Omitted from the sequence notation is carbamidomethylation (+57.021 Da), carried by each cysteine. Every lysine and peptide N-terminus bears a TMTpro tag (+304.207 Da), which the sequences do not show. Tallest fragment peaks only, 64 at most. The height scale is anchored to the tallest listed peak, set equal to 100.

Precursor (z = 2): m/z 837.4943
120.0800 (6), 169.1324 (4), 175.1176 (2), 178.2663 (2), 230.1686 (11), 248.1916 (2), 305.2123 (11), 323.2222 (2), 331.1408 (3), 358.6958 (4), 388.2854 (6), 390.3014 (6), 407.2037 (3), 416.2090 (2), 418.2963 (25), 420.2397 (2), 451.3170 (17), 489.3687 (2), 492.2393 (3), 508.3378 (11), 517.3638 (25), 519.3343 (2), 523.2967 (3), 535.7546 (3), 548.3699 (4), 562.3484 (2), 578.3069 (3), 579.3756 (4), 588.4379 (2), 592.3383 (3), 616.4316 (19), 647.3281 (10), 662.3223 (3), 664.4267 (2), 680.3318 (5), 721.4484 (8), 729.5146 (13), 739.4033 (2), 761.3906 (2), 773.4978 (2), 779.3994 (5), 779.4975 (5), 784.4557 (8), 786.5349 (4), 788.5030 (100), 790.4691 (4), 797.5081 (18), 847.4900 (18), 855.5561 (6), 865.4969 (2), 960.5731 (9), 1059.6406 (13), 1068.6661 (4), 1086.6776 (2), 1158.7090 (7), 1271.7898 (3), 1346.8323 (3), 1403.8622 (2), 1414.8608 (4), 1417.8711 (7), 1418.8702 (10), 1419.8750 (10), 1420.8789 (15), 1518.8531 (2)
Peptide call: LVVLGS[+79.9663]GGVGK [0.85] or LVVIGS[+79.9663]GGVGK [0.10]
Modified residues: phosphorylation on S6
Molecular formula: C60[13C]14H131N14[15N]4O22P
Theoretical neutral mass: 1672.9774 Da
Mass error: -2.0 ppm
Share of listed intensity explained: 61%
Bonds covered: 9 of 10
Neutral mass: 1672.974 Da
Residues the ladder does not order: G8-V9
Annotated peaks for the leading candidate: 788.5030 [precursor-H3PO4++], 418.2963 [b1], 517.3638 [b2], 616.4316 [b3], 847.4900 [y7-H3PO4], 451.3170 [y1], 1059.6406 [y9-H3PO4], 729.5146 [b4], 508.3378 [y2], 305.2123 [whole tag], 960.5731 [y8-H3PO4], 721.4484 [y5], 1158.7090 [y10-H3PO4], 390.3014 [a1], 855.5561 [b6-H3PO4], 786.5349 [b5], 1068.6661 [b9-H3PO4], 790.4691 [y6-H3PO4], 588.4379 [a3], 664.4267 [y4], 489.3687 [a2]

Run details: Recorded for this sample: fraction: 1. Protease for the digest: trypsin. Note that fragmentation was by HCD.